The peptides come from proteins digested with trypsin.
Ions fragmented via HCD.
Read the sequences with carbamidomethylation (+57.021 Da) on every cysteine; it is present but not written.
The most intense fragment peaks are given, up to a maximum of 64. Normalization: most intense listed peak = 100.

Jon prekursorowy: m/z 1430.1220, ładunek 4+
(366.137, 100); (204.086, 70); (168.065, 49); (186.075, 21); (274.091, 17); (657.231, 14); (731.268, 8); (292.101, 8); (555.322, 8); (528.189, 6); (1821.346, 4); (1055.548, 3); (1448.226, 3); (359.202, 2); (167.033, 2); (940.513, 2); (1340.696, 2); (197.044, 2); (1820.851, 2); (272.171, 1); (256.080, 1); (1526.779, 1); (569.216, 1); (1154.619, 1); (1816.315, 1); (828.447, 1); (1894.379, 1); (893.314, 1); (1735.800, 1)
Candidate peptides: unassigned
Precursor neutral mass: 5716.459 Da